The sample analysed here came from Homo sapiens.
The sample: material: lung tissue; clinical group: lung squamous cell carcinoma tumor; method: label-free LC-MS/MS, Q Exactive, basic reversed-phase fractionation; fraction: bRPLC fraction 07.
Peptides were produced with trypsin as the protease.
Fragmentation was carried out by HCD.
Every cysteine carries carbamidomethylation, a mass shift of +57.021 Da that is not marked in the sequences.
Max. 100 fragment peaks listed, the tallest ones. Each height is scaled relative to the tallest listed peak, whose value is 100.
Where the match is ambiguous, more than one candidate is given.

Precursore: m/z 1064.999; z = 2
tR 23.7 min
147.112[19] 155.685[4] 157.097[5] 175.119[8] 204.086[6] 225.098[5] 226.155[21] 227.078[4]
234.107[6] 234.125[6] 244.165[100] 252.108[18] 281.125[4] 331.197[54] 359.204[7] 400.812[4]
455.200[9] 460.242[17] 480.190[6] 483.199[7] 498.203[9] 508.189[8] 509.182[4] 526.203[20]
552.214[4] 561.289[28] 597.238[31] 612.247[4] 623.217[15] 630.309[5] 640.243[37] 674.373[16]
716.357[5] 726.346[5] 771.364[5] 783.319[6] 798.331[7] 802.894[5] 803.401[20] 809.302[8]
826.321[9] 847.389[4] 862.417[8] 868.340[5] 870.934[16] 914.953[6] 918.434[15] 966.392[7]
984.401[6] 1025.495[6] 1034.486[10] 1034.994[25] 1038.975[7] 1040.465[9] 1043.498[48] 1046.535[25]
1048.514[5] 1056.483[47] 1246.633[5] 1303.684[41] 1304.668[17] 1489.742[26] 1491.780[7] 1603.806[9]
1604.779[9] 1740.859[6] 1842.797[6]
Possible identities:
  [Carbamyl]-GGSGSHNWGTVKDELTESPK [99%]
Mods: carbamylation on the N-terminus | Calculated monoisotopic mass: 2127.9821 Da | Explained intensity: 67% | Cleavages seen: 15 of 19 | Protein's organism: Homo sapiens | Precursor neutral mass: 2127.983 Da | Order not shown by the fragments: G1-S5
Peaks accounted for:
147.112  y1
244.165  y2
331.197  y3
460.242  y4
561.289  y5
674.373  y6
803.401  y7
918.434  y8
1046.535  y9
1246.633  y11
1303.684  y12
1489.742  y13
1603.806  y14
1740.859  y15
870.934  y15 2+
526.203  b6
640.243  b7
826.321  b8
984.401  b10
226.155  y2-H2O
862.417  y15-NH3 2+
227.078  b3-H2O
508.189  b6-H2O
623.217  b7-NH3
809.302  b8-NH3
966.392  b10-H2O
498.203  a6
612.247  a7
798.331  a8
1056.483  p-NH3 2+
225.098  internal SH
252.108  internal HN